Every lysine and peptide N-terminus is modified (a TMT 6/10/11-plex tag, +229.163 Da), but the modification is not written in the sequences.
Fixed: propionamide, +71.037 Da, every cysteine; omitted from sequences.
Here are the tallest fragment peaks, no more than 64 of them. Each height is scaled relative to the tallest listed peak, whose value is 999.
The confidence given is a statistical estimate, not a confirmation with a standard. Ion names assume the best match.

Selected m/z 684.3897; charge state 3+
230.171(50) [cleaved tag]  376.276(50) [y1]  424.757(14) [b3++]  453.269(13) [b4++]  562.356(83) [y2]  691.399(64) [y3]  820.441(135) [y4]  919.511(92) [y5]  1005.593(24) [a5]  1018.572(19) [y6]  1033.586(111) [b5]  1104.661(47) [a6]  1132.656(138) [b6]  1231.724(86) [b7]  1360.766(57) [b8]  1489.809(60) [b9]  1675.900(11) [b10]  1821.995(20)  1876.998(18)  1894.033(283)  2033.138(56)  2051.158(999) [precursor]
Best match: KSCGQVVEEWK (almost certain, 99%)
Mods: only the fixed ones
Molecular formula: C83[13C]12H154N19[15N]3O25S
Calculated mass: 2050.1490 Da
Matched intensity: 84%
Backbone bonds with an ion: 8 of 10
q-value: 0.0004
Taxon: Mus musculus

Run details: Organism(s): Mus musculus. Experimental condition: material: brain myelin; mixed conditions: wild type and FA2H knockout at 6, 13 and 17 months. Proteins were proteolysed with trypsin. Measurements were performed with LTQ Orbitrap Velos as the instrument. The software merged each recognised isotope cluster into one peak at charge 1.